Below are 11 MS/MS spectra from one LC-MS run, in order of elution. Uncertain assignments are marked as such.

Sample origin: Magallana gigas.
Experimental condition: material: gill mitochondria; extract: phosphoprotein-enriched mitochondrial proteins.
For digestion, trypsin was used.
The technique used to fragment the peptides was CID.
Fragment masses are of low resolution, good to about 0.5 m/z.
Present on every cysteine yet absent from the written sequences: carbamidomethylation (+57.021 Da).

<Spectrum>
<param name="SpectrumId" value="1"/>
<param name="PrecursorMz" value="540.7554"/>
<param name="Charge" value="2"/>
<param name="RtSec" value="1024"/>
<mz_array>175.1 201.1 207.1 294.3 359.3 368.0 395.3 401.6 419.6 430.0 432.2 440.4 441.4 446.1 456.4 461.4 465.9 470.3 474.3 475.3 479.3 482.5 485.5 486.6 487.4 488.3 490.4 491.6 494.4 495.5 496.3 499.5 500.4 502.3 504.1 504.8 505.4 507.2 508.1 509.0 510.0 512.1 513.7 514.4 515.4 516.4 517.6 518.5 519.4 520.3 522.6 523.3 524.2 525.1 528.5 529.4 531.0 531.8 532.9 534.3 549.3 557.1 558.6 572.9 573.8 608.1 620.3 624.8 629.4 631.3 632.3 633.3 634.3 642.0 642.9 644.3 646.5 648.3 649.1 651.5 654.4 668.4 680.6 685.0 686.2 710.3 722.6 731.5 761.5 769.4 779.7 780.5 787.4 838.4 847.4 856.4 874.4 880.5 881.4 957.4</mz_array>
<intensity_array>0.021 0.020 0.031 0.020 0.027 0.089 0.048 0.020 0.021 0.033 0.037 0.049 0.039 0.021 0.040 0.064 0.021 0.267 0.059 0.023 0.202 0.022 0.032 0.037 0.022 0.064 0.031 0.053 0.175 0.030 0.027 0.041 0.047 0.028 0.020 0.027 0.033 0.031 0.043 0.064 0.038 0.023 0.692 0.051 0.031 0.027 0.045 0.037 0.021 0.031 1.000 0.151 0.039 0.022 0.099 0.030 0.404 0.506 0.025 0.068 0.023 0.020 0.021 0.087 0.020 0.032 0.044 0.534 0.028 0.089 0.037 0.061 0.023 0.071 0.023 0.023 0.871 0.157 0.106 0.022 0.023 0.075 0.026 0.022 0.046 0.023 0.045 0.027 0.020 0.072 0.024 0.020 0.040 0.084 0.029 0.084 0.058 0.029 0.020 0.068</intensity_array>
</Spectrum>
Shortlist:
1. ELKADETSTS, 0.90
Theoretical neutral mass: 1079.4982 Da
Matched intensity: 13%
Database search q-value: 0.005
Stretches of unproven order: E1-L2, A4-E6, T9-S10
Labelled peaks: y2 = 207.1, y3 = 294.3, y4 = 395.3, prec-H2O²⁺ = 531.8, b6-H2O = 668.4, b6 = 686.2, y7 = 710.3, b7-H2O = 769.4, b7 = 787.4, y8 = 838.4, b8-H2O = 856.4, b8 = 874.4

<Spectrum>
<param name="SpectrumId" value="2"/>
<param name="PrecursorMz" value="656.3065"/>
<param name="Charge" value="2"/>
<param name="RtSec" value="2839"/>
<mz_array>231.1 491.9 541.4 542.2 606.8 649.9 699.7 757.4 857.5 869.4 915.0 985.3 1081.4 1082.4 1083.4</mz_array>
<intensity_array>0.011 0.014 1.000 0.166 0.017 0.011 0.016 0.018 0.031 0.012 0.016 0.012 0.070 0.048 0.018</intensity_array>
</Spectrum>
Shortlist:
1. VMPCYQGEVTK, 0.60
Labelled peaks: y9²⁺ = 541.4, y9 = 1081.4, y9 13C = 1082.4

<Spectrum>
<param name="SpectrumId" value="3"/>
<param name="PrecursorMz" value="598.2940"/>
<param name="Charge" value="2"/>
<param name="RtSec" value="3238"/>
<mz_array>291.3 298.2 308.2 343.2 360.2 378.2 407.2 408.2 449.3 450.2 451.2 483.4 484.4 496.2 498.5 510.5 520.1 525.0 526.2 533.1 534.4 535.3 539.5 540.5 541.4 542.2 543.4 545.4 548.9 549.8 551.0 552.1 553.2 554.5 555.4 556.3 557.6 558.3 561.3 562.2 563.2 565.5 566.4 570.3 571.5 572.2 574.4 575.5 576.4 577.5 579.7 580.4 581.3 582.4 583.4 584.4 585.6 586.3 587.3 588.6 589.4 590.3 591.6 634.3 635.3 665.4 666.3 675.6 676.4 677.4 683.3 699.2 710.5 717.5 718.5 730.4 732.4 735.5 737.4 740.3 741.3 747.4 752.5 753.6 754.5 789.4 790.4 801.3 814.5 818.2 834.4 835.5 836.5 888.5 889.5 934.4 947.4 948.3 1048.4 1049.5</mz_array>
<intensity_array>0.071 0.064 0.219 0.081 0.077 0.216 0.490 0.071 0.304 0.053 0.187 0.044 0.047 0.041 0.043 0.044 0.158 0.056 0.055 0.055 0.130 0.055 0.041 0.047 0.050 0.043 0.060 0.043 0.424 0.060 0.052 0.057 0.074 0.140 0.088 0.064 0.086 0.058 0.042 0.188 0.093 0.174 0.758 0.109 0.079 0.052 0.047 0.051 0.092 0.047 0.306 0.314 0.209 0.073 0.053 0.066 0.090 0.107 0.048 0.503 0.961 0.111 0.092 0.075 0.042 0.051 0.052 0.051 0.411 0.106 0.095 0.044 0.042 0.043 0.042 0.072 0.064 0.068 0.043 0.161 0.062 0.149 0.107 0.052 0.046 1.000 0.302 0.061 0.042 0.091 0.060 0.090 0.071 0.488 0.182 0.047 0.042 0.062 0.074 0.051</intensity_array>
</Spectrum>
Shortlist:
1. M[Oxidation]CVLNIASSGK, 0.99
Theoretical neutral mass: 1194.5737 Da
Matched intensity: 44%
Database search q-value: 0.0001
Stretches of unproven order: M1-C2, S9-G10
Labelled peaks: y3 = 291.3, b2 = 308.2, y4-H2O = 360.2, y4 = 378.2, b3 = 407.2, b3 13C = 408.2, y5 = 449.3, y5 13C = 450.2, b4 = 520.1, y6 = 562.2, y6 13C = 563.2, prec-H2O²⁺ = 589.4, b5 = 634.3, b5 13C = 635.3, y7 = 676.4, y7 13C = 677.4, b6-NH3 = 730.4, b6 = 747.4, y8 = 789.4, y8 13C = 790.4, b7-NH3 = 801.3, y9 = 888.5, y9 13C = 889.5, b10 = 1049.5

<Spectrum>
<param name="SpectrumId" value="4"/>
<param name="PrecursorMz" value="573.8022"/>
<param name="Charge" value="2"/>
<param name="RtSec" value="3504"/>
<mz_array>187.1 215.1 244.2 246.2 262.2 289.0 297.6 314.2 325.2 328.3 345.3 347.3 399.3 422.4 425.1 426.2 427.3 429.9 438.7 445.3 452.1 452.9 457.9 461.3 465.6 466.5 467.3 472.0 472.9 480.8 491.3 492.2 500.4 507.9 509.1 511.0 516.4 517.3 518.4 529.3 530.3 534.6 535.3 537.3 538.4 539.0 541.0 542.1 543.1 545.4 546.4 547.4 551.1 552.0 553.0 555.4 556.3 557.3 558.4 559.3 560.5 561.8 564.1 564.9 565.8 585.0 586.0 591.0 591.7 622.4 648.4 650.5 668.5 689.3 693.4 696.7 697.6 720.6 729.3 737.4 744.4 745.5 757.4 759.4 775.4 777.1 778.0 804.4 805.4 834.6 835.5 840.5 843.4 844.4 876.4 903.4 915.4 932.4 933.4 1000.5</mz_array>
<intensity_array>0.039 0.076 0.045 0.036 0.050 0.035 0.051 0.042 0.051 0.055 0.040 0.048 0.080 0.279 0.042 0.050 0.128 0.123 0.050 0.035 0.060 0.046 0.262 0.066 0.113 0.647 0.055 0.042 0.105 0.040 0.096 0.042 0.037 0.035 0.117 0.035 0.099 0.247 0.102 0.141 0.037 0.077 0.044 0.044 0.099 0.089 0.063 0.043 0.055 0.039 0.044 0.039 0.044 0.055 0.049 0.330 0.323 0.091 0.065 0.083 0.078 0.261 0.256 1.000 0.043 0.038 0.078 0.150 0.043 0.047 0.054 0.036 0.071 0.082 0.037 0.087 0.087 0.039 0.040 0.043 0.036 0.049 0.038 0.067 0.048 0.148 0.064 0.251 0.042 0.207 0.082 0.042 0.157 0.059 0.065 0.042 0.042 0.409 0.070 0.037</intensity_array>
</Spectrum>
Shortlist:
1. LTQDDLNSIK, 0.98
Theoretical neutral mass: 1145.5928 Da
Matched intensity: 34%
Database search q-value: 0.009
Stretches of unproven order: D5-L6, S8-I9
Labelled peaks: a2 = 187.1, b2 = 215.1, b3-H2O = 325.2, y3 = 347.3, y4 = 461.3, y8²⁺ = 466.5, y9²⁺ = 517.3, b5-H2O = 555.4, prec-H2O²⁺ = 564.9, y6 = 689.3, y7 = 804.4, y7 13C = 805.4, y8-NH3 = 915.4, y8 = 932.4, y8 13C = 933.4, b9 = 1000.5

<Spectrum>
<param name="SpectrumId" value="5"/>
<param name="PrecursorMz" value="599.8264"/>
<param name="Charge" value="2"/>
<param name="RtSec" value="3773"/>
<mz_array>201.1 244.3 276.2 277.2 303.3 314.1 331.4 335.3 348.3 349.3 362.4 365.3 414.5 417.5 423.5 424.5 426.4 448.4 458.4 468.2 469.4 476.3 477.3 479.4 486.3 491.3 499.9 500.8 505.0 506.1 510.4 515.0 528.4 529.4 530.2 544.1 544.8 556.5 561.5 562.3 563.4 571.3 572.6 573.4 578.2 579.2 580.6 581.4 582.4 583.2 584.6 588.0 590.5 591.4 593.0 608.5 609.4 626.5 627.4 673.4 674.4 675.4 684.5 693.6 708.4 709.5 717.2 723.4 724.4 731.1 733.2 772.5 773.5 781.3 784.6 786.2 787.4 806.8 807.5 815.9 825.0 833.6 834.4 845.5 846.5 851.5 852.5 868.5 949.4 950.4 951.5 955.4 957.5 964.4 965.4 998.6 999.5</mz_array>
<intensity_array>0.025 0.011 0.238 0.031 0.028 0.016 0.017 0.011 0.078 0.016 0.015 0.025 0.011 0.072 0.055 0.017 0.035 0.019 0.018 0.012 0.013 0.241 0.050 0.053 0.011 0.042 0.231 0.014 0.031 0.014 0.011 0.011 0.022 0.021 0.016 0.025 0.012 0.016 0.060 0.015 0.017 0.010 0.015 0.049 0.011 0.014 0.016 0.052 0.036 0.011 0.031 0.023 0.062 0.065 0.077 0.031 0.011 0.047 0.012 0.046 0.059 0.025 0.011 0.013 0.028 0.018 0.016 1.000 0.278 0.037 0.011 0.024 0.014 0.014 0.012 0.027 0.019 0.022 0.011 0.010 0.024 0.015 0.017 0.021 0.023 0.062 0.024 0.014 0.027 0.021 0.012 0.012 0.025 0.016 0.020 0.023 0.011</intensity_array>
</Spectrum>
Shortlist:
1. SLFQPPPTSPK, 0.99
Theoretical neutral mass: 1197.6394 Da
Matched intensity: 47%
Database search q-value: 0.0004
Protein match: Uncharacterized protein (A0A8W8JR59)
Position in protein: 31-41
Stretches of unproven order: S1-L2, P6-K11
Labelled peaks: b2 = 201.1, b3 = 348.3, b4 = 476.3, b4 13C = 477.3, y9²⁺ = 499.9, b5 = 573.4, y6 = 626.5, y6 13C = 627.4, y7 = 723.4, y7 13C = 724.4, y9 = 998.6, y9 13C = 999.5

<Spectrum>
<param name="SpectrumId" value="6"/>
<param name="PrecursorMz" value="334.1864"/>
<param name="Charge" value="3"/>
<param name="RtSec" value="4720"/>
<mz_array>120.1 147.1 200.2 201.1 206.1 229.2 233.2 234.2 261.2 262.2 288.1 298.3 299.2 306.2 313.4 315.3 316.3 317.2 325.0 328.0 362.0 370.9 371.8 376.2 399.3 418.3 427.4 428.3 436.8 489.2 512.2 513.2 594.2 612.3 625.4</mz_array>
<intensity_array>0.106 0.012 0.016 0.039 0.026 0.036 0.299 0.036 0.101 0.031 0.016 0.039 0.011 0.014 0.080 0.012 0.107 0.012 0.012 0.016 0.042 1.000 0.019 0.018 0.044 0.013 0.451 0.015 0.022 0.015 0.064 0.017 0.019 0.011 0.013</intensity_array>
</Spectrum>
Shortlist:
1. FIDLLHDK, 0.99
Theoretical neutral mass: 999.5389 Da
Matched intensity: 78%
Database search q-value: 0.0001
Stretches of unproven order: H6-K8
Labelled peaks: immonium F = 120.1, a2 = 233.2, b2 = 261.2, y5²⁺ = 313.4, y6²⁺ = 370.9, y3 = 399.3, y7²⁺ = 427.4, y4 = 512.2, y4 13C = 513.2

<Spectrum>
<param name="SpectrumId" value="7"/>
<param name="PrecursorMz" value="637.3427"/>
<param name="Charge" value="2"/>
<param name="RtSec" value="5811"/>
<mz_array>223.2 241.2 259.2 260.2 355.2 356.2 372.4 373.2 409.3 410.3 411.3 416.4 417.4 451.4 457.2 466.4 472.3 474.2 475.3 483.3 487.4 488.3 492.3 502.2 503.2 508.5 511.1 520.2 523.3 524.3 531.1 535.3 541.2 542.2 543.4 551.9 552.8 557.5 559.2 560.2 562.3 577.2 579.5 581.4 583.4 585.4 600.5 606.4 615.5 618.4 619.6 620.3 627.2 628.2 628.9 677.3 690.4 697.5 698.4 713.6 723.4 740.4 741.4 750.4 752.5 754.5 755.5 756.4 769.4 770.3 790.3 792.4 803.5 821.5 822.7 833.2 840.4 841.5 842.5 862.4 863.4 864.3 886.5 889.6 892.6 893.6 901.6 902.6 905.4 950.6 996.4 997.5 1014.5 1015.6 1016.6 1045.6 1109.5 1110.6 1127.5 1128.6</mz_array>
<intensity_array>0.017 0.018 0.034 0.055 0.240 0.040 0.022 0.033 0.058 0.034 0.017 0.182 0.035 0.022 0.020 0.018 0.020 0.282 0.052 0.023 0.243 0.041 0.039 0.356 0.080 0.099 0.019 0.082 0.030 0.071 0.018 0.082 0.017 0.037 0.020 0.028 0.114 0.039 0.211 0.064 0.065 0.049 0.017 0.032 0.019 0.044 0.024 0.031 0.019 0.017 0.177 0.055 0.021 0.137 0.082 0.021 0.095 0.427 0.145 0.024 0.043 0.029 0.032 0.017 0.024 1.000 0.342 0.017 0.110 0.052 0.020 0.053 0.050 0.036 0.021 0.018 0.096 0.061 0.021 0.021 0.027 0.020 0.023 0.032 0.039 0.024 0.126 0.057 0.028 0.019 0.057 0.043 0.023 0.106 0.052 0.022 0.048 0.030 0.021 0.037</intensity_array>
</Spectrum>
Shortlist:
1. EENFGPIAGVIK, 0.99
Theoretical neutral mass: 1272.6714 Da
Matched intensity: 61%
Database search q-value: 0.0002
Stretches of unproven order: G9-V10
Labelled peaks: b2 = 259.2, y2 = 260.2, b3-H2O = 355.2, b3 = 373.2, y4 = 416.4, y4 13C = 417.4, y5 = 487.4, y5 13C = 488.3, a4 = 492.3, b4-H2O = 502.2, y10²⁺ = 508.5, b4 = 520.2, b5-H2O = 559.2, b5 = 577.2, y6 = 600.5, prec-H2O²⁺ = 628.2, y7 = 697.5, y7 13C = 698.4, y8 = 754.5, y8 13C = 755.5, b7-H2O = 769.4, b8-H2O = 840.4, y9 = 901.6, y9 13C = 902.6, b10-H2O = 996.4, b10 = 1014.5, y10 = 1015.6, y10 13C = 1016.6, b11-H2O = 1109.5, b11 = 1127.5

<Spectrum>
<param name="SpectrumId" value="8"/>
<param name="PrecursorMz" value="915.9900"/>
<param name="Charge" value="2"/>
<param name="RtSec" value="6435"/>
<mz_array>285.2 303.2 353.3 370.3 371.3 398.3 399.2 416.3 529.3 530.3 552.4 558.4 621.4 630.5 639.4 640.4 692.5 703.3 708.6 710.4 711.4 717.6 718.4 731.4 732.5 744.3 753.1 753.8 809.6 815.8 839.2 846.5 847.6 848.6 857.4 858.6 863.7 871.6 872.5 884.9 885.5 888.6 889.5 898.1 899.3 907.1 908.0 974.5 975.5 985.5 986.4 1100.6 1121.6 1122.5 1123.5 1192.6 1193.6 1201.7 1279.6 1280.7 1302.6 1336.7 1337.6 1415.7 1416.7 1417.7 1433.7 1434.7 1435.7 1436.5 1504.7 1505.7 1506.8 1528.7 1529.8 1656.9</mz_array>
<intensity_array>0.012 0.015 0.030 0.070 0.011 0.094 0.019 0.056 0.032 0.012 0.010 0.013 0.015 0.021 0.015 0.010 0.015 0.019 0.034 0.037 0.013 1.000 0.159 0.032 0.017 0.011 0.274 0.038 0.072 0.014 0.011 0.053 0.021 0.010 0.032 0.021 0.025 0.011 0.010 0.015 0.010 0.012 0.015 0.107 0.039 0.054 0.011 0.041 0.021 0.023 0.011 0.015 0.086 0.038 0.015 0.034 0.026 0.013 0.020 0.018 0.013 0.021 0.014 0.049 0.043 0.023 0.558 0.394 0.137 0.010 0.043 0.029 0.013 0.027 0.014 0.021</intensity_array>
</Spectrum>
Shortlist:
1. GGVLAPGSAFQDTTLLQR, 0.99
Theoretical neutral mass: 1829.9636 Da
Matched intensity: 76%
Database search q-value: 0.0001
Protein match: Saccharopine dehydrogenase NADP binding domain-containing protein (A0A8W8IFC2)
Position in protein: 390-407
Stretches of unproven order: G1-V3
Labelled peaks: a5 = 370.3, b5 = 398.3, y3 = 416.3, y4 = 529.3, y4 13C = 530.3, y5 = 630.5, b9 = 710.4, b9 13C = 711.4, y13²⁺ = 717.6, y6 = 731.4, y6 13C = 732.5, y14²⁺ = 753.1, y15²⁺ = 809.6, y7 = 846.5, y7 13C = 847.6, b10 = 857.4, prec-H2O²⁺ = 907.1, y8 = 974.5, y8 13C = 975.5, b11 = 985.5, b11 13C = 986.4, y9 = 1121.6, y9 13C = 1122.5, y10 = 1192.6, y10 13C = 1193.6, y11 = 1279.6, y11 13C = 1280.7, b14 = 1302.6, y12 = 1336.7, y12 13C = 1337.6, y13 = 1433.7, y13 13C = 1434.7, y14 = 1504.7, y14 13C = 1505.7, b16 = 1528.7, b16 13C = 1529.8, b17 = 1656.9

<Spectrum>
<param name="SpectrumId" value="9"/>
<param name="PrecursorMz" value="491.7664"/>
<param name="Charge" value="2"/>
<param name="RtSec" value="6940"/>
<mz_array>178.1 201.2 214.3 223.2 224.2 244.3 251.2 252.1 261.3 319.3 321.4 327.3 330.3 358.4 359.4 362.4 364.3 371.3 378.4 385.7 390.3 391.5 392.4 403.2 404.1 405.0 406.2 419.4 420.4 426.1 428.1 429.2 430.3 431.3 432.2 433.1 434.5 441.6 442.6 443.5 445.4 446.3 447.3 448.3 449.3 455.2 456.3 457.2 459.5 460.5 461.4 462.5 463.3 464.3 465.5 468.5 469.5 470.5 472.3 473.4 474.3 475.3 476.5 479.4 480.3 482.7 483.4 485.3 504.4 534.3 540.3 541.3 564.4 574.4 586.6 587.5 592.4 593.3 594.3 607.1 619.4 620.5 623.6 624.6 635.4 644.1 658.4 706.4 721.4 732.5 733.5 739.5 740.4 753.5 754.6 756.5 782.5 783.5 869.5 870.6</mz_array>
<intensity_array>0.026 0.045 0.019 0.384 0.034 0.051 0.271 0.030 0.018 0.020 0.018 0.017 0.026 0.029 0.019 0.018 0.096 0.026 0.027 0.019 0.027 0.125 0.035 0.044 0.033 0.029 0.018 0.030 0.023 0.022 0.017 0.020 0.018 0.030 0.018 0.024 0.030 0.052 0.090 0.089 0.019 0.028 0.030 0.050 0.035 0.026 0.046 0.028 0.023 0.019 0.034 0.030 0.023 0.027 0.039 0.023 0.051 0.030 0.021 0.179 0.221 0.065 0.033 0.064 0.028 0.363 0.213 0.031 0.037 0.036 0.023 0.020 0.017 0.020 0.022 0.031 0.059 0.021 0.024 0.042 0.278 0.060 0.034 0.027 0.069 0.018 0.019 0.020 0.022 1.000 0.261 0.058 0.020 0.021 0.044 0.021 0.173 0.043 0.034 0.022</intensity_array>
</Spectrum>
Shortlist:
1. SYLDLFPK, 0.99
Theoretical neutral mass: 981.5171 Da
Matched intensity: 51%
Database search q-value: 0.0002
Stretches of unproven order: S1-Y2, P7-K8
Labelled peaks: a2 = 223.2, y2 = 244.3, b2 = 251.2, b3 = 364.3, y3 = 391.5, y3 13C = 392.4, b4-H2O = 461.4, b4 = 479.4, b4 13C = 480.3, prec-H2O²⁺ = 482.7, y4 = 504.4, b5-H2O = 574.4, b5 = 592.4, b5 13C = 593.3, y5 = 619.4, y5 13C = 620.5, y6 = 732.5, y6 13C = 733.5, b6 = 739.5, b6 13C = 740.4

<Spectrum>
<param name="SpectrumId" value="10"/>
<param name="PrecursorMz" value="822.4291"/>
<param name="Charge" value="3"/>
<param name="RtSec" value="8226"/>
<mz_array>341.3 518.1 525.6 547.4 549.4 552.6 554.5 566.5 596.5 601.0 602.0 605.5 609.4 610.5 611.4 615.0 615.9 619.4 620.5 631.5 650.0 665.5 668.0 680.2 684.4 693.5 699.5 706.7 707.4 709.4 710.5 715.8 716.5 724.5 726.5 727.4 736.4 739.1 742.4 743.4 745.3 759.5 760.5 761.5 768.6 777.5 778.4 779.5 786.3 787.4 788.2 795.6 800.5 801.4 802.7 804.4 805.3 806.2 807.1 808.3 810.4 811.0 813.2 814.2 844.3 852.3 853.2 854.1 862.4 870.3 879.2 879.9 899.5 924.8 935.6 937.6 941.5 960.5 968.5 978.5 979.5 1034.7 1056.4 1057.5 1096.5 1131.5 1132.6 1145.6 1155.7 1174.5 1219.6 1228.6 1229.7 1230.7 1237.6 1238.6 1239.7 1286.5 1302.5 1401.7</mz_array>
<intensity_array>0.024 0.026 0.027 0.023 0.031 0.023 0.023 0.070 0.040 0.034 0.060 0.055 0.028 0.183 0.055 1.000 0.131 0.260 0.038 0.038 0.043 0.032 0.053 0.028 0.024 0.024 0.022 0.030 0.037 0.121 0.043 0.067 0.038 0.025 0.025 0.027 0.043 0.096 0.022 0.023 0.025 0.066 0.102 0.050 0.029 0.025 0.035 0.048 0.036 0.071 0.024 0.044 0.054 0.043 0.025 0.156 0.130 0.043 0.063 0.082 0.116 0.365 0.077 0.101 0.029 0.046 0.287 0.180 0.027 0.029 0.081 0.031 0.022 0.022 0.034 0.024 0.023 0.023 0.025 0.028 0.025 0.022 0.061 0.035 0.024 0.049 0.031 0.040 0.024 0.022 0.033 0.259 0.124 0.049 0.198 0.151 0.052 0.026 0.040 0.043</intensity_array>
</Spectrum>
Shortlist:
1. GGRPDLLPENSTPPPTFAEAIASK, 0.90
Theoretical neutral mass: 2464.2598 Da
Matched intensity: 37%
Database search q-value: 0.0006
Stretches of unproven order: G1-L6, P8-T12, T16-K24
Labelled peaks: b6 = 596.5, b12-H2O²⁺ = 610.5, y12²⁺ = 615.0, b12²⁺ = 619.4, b7 = 709.4, b7 13C = 710.5, y17²⁺ = 879.2, y9 = 937.6, y11 = 1131.5, y11 13C = 1132.6, y12 = 1228.6, y12 13C = 1229.7, b12 = 1237.6, b12 13C = 1238.6

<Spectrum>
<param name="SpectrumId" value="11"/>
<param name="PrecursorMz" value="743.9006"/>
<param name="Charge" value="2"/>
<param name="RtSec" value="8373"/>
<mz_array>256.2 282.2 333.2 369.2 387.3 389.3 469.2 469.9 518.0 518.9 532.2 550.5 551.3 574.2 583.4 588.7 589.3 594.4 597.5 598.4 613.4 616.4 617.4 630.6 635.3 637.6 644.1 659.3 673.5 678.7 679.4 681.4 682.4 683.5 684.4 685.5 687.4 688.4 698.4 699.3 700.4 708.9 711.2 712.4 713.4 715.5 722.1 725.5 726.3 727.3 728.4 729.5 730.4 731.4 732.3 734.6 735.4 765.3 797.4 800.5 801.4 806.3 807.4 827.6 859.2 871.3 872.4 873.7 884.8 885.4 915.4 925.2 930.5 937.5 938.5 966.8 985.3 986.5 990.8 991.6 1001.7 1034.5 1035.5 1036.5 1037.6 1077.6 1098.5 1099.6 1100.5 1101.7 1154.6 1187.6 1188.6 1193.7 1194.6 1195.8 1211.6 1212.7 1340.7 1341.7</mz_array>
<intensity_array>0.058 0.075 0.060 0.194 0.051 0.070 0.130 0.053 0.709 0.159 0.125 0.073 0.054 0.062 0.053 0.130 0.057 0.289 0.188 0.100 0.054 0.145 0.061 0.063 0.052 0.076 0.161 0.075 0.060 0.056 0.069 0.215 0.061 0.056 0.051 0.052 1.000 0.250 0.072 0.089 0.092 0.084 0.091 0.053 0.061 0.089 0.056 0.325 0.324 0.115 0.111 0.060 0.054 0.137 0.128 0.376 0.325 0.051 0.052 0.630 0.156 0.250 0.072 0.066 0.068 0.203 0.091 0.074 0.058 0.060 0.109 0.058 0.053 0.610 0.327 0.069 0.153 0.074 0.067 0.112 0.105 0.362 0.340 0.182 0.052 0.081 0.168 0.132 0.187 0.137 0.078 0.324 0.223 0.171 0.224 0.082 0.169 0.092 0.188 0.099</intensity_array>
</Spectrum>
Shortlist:
1. [Acetyl]-ASVSYHIANLLEK, 0.99
Theoretical neutral mass: 1485.7827 Da
Matched intensity: 50%
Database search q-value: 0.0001
Stretches of unproven order: A1-S2
Labelled peaks: b3-H2O = 282.2, b4-H2O = 369.2, b4 = 387.3, y3 = 389.3, y8²⁺ = 469.2, b5-H2O = 532.2, y10²⁺ = 594.4, y5 = 616.4, y5 13C = 617.4, y11²⁺ = 644.1, a6 = 659.3, y6 = 687.4, y6 13C = 688.4, prec-H2O²⁺ = 734.6, y7 = 800.5, y7 13C = 801.4, b8 = 871.3, b8 13C = 872.4, y8 = 937.5, y8 13C = 938.5, b9 = 985.3, b9 13C = 986.5, b10 = 1098.5, b10 13C = 1099.6, y9 = 1100.5, y9 13C = 1101.7, y10 = 1187.6, y10 13C = 1188.6, b11-H2O = 1193.7, b11-NH3 = 1194.6, b11-NH3 13C = 1195.8, b11 = 1211.6, b11 13C = 1212.7, b12 = 1340.7, b12 13C = 1341.7